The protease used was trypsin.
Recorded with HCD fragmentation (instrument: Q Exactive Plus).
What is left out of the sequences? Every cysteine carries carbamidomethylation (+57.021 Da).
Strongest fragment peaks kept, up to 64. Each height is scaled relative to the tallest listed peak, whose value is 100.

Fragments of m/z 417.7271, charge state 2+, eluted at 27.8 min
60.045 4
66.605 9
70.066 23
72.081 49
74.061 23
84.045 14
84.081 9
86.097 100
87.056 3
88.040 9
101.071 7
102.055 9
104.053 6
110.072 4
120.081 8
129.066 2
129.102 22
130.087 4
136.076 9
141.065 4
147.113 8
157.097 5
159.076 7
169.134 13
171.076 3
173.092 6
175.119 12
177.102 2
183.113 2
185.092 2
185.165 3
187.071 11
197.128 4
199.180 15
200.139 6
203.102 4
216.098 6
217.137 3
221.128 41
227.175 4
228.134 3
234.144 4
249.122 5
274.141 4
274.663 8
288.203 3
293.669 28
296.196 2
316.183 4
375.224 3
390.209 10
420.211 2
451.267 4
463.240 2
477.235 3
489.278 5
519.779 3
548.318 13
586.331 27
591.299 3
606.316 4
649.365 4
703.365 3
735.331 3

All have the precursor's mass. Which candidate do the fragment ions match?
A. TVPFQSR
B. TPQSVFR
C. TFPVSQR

C, i.e. TFPVSQR. The b and y ions that match come to 2 for A, 1 for B and 6 for C.

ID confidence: 85%
Labelled peaks:
m/z 175.119: y1
m/z 390.209: y3
m/z 489.278: y4
m/z 586.331: y5
m/z 293.669: y5^2+
m/z 249.122: b2
m/z 74.061: a1
m/z 221.128: a2
m/z 60.045: immonium S
m/z 70.066: immonium P
m/z 72.081: immonium V
m/z 84.045: immonium Q-NH3
m/z 101.071: immonium Q
m/z 120.081: immonium F